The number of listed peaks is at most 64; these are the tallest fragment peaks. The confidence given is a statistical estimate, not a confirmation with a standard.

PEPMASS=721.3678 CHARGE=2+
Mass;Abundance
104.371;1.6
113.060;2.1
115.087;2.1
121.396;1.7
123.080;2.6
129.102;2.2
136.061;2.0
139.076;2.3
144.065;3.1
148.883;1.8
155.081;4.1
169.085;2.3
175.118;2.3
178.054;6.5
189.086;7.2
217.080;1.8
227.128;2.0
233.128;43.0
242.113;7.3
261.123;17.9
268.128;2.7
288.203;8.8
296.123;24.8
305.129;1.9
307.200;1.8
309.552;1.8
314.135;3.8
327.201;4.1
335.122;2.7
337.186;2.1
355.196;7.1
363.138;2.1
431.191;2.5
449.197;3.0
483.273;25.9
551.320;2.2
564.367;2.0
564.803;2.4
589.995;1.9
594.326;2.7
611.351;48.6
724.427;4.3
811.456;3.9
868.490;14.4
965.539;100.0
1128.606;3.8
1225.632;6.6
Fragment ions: 175.118 y(1) | 288.203 y(2) | 611.351 y(5) | 724.427 y(6) | 811.456 y(7) | 868.490 y(8) | 965.539 y(9) | 483.273 y(9)^2+ | 1128.606 y(10) | 564.803 y(10)^2+ | 217.080 b(2) | 314.135 b(3) | 594.326 y(5)-NH3 | 296.123 b(3)-H2O | 189.086 a(2) | 155.081 int(PG) | 233.128 int(PY-CO) | 242.113 int(PGS) | 261.123 int(PY) | 355.196 int(PGSL)
Sequence: DTPYPGSLPPELR
Assignment confidence: 99%
Runners-up: n/a
PTMs: none; Chemical formula: C65H100N16O21; Bond coverage: 9 of 12

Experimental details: Species: Homo sapiens. Sample conditions: material: ejaculated spermatozoa. Fragmentation was done with HCD.